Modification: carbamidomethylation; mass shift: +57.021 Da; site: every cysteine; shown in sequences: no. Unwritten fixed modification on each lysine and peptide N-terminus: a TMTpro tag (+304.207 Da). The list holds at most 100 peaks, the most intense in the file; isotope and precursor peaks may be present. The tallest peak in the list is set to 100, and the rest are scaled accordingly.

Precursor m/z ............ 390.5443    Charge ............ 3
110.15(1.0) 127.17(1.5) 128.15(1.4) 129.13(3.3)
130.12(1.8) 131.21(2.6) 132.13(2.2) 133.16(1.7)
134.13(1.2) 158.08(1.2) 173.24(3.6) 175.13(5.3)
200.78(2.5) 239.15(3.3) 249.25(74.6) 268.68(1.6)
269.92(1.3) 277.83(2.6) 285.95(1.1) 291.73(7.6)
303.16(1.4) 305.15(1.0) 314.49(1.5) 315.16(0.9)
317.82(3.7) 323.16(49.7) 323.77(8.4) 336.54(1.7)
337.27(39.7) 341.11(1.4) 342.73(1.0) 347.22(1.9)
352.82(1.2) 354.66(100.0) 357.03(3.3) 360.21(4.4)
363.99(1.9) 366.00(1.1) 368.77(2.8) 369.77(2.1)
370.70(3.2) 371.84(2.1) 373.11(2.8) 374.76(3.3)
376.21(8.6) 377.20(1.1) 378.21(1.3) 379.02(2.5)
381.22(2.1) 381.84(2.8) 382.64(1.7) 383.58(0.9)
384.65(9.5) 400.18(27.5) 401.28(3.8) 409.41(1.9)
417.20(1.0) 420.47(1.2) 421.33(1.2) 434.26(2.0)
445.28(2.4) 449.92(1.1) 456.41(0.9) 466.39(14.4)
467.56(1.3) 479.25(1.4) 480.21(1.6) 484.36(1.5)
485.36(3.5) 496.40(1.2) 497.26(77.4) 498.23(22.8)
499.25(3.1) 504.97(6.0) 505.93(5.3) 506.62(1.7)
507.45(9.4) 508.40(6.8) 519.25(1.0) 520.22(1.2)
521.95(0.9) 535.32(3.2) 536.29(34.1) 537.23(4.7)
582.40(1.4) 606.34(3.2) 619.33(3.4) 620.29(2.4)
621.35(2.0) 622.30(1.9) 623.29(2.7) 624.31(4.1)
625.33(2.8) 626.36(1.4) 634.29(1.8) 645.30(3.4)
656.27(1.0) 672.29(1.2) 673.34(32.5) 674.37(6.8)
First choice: ACHPPQR - 0.99
Modified residues: only the fixed ones
Precursor error: +1.3 ppm
Intensity explained: 47%
Bonds covered: 6 of 6
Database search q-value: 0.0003
Organism: Rattus norvegicus
Order not shown by the fragments: none
Peak labels: 175.13 y1, 249.25 y4^2, 337.27 b3^2, 376.21 b1, 377.20 b1+i, 384.65 precursor-18^3, 400.18 y3, 401.28 y3+i, 434.26 b5^2, 497.26 y4, 536.29 b2, 537.23 b2+i, 645.30 a3, 673.34 b3, 674.37 b3+i

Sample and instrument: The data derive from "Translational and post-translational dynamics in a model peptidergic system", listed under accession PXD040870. The sample material stems from Rattus norvegicus. enzyme=trypsin. Mass spectrometer Orbitrap Fusion Lumos, fragmentation CID. MS2 resolution: low (0.5 m/z tolerance).